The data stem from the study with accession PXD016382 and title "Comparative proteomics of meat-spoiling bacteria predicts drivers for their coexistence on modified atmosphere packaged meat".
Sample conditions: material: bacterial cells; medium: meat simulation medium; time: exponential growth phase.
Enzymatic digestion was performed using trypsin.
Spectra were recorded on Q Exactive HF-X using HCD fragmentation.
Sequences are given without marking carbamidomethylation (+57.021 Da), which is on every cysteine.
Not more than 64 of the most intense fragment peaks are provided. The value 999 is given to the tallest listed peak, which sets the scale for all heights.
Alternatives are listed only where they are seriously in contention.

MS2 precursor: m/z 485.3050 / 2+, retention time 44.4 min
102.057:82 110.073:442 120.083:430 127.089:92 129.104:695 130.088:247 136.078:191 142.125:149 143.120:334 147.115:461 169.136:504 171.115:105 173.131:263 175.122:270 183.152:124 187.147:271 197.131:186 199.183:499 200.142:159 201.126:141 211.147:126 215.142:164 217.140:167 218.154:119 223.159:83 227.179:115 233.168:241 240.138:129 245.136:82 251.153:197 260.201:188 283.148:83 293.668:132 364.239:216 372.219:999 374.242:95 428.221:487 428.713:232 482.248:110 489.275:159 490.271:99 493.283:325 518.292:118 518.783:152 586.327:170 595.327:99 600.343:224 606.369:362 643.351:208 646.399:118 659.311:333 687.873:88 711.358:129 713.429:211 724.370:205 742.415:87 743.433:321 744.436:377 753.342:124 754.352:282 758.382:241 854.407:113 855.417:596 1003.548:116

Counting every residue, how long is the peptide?
Its length is 8 residues.

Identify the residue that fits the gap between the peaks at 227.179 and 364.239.
Measured gap 137.060 versus residue mass 137.059: a match to histidine (H).

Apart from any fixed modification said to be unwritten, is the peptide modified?
Negative.

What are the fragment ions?
y1 at 147.12, y2 at 218.15, y4 at 493.28, y5 at 606.37, y6 at 743.43, y6^2 at 372.22, b2 at 227.18, b3 at 364.24, y1-18 at 129.10, y1-17 at 130.09, y2-18 at 200.14, y2-17 at 201.13, a2 at 199.18, imm. H at 110.07, imm. F at 120.08

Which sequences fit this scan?
LLHLFQAK
Confidence in the match: confident, 98%
Alternatives: nothing close

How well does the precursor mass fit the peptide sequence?
Calculation gives m/z 485.2976, hence an error of +15.2 ppm.

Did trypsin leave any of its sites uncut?
Zero.

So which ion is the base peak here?
That's y6^2 at m/z 372.219, in other words the last 6 residues (HLFQAK), charge 2+.